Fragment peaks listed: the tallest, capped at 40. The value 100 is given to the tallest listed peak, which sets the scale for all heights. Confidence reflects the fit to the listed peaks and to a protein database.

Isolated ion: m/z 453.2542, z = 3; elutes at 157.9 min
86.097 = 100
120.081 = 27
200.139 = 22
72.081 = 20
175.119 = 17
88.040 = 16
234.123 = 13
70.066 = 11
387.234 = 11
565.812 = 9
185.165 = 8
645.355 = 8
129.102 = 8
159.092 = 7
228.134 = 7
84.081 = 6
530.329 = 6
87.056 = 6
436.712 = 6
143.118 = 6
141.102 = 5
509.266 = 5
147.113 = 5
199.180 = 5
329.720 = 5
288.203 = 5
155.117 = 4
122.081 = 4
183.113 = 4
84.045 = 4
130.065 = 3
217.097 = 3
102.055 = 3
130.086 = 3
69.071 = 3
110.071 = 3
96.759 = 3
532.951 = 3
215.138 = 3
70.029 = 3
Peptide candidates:
#1 NILEDDRLTIR: 0.99
Calculated mass: 1356.7361 Da; Mass error: +3.4 ppm; Share of listed intensity explained: 54%; Backbone bonds with an ion: 6 of 10; Observed mass: 1356.741 Da
Ions assigned: imm E-H2O at 84.045, imm L/I at 86.097, a1 at 87.056, imm D at 88.040, imm E at 102.055, y1 at 175.119, a2 at 200.139, LT internal at 215.138, b2 at 228.134, y2 at 288.203, y5++ at 329.720, y6++ at 387.234, y8++ at 509.266, y9++ at 565.812

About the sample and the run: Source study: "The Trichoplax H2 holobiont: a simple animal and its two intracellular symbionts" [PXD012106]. Species: Trichoplax sp. H2. Sample conditions: material: whole animals. Proteins were cut into peptides with trypsin. Instrument = Q Exactive; fragmentation = HCD.